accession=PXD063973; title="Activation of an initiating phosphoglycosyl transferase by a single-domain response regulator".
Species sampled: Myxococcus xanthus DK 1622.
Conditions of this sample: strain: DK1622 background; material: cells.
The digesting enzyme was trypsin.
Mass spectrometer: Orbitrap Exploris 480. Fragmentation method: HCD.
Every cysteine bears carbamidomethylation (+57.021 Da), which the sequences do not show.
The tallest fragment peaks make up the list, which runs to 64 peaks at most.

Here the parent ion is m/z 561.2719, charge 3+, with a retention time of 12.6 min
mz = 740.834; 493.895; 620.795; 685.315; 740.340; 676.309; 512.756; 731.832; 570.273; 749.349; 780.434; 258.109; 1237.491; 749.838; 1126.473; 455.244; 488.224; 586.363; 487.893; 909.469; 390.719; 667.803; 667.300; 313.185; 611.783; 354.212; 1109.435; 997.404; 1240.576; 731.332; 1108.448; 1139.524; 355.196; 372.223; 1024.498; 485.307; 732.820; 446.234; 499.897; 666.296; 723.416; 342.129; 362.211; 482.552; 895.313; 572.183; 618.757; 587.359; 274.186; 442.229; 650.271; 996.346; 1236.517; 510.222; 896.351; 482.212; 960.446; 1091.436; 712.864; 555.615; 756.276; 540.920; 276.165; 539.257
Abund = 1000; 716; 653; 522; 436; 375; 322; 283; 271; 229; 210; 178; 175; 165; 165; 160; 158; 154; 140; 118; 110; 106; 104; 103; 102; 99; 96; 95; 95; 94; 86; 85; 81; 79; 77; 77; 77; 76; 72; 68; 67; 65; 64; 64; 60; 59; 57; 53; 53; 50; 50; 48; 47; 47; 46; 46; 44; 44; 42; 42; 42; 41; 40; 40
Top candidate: ALQETDDEGHTLQPK
Assignment confidence: 0.99
PTMs: none; Elemental formula: C70H112N20O28; Theoretical neutral mass: 1680.7955 Da; Error: -1.0 ppm; Explained intensity: 62%; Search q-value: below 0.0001; From protein: G domain-containing protein (MXAN_6616, Q1CXY9); Organism: Myxococcus xanthus; Observed mass: 1680.794 Da
Assignments:
y(3)	372.223
y(4)	485.307
y(5)	586.363
y(6)	723.416
y(6)^2	362.211
y(7)	780.434
y(7)^2	390.719
y(8)	909.469
y(8)^2	455.244
y(9)	1024.498
y(9)^2	512.756
y(10)	1139.524
y(10)^2	570.273
y(11)	1240.576
y(11)^2	620.795
y(12)^2	685.315
y(13)^2	749.349
y(13)^3	499.897
b(3)	313.185
b(4)	442.229
y(3)-H2O	354.212
y(3)-NH3	355.196
y(8)-H2O^2	446.234
y(11)-H2O^2	611.783
y(12)-H2O^2	676.309
y(13)-H2O^2	740.340
y(13)-NH3^2	740.834
QE internal	258.109